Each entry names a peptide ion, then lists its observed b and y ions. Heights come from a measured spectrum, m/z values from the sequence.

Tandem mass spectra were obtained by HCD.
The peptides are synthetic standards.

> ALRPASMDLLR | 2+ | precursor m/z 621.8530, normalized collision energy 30
175.119 0.45 <y1>
185.128 0.12 <b2>
288.203 0.03 <y2>
341.230 0.49 <b3>
401.287 0.78 <y3>
421.713 0.06 <b8^2>
451.742 0.12 <y8^2>
478.255 0.05 <b9^2>
509.319 0.01 <b5>
516.314 0.02 <y4>
529.792 0.05 <y9^2>
534.797 0.03 <b10^2>
586.334 0.01 <y10^2>
596.352 0.01 <b6>
647.354 0.03 <y5>
727.392 0.02 <b7>
734.387 0.06 <y6>
805.424 0.04 <y7>
842.419 0.94 <b8>
902.476 1.00 <y8>
955.503 0.25 <b9>
1068.587 0.23 <b10>

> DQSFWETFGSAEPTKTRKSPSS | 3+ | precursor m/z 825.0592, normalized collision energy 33
106.050 0.12 <y1>
193.082 0.07 <y2>
244.093 1.00 <b2>
290.135 0.14 <y3>
331.125 0.31 <b3>
544.807 0.26 <y10^2>
644.846 0.10 <y12^2>
688.362 0.12 <y13^2>
716.873 0.45 <y14^2>
762.410 0.10 <y7>
790.407 0.38 <y15^2>
840.931 0.58 <y16^2>
905.453 0.70 <y17^2>
998.492 0.69 <y18^2>
1072.026 0.28 <y19^2>
1088.606 0.71 <y10>
1115.542 0.42 <y20^2>
1217.648 0.18 <y11>
1288.686 0.08 <y12>

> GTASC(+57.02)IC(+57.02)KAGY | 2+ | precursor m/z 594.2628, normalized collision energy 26
159.076 0.23 <b2>
182.081 0.60 <y1>
230.114 0.03 <b3>
239.103 0.45 <y2>
310.140 0.13 <y3>
317.146 0.16 <b4>
436.194 0.18 <y7^2>
438.235 0.31 <y4>
475.215 0.09 <b9^2>
477.176 0.09 <b5>
479.710 0.26 <y8^2>
515.228 0.22 <y9^2>
565.752 0.06 <y10^2>
590.260 0.11 <b6>
598.265 1.00 <y5>
711.349 0.61 <y6>
750.291 0.05 <b7>
871.380 0.59 <y7>
878.386 0.10 <b8>
949.423 0.40 <b9>
958.412 0.70 <y8>
1006.444 0.35 <b10>
1029.449 0.28 <y9>

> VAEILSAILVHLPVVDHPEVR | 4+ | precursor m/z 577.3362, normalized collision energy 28
171.113 0.62 <b2>
175.119 0.04 <y1>
274.187 0.09 <y2>
300.155 0.44 <b3>
319.174 0.04 <y5^2>
413.239 0.17 <b4>
433.239 0.05 <y11^3>
500.283 0.11 <y4>
503.956 0.06 <y13^3>
524.283 0.19 <y9^2>
526.324 0.04 <b5>
541.651 0.15 <y14^3>
565.330 0.23 <y15^3>
580.825 0.16 <y10^2>
594.340 0.61 <y16^3>
613.356 0.05 <b6>
632.035 1.00 <y17^3>
637.342 0.10 <y5>
649.354 0.31 <y11^2>
669.730 0.37 <y18^3>
698.888 0.24 <y12^2>
712.744 0.57 <y19^3>
736.423 0.33 <y20^3>
755.430 0.24 <y13^2>
811.972 0.17 <y14^2>
847.491 0.17 <y15^2>
891.007 0.47 <y16^2>
947.549 0.23 <y17^2>
1047.558 0.21 <y9>